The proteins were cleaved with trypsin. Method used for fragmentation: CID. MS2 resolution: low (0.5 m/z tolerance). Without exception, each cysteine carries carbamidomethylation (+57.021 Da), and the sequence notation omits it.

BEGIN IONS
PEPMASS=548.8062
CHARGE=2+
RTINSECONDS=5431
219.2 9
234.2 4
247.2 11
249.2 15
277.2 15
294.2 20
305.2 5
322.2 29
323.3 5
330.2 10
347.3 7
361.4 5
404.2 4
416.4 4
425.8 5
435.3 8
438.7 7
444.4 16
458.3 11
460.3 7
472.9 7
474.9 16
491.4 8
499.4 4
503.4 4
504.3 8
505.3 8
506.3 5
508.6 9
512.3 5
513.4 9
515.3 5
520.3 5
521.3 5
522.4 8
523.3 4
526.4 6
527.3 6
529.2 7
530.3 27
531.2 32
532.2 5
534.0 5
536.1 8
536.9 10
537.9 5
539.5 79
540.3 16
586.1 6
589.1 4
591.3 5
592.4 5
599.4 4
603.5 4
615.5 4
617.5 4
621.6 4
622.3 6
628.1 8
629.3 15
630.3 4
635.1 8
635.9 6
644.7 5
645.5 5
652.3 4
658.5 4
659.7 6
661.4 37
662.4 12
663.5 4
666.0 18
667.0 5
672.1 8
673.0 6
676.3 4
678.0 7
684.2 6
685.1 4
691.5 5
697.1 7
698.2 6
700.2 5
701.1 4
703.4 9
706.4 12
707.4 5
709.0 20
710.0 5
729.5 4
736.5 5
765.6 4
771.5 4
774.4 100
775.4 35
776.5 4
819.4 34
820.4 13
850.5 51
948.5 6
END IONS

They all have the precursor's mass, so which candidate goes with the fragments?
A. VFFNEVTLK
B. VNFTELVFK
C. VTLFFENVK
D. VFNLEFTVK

Selected: A, VFFNEVTLK.

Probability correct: 98%
Matched peaks: a2 at 219.2; b2 at 247.2; y3 at 361.4; y4 at 460.3; precursor-18^2+ at 539.5; y6 at 703.4; b6 at 736.5; b7-18 at 819.4; y7 at 850.5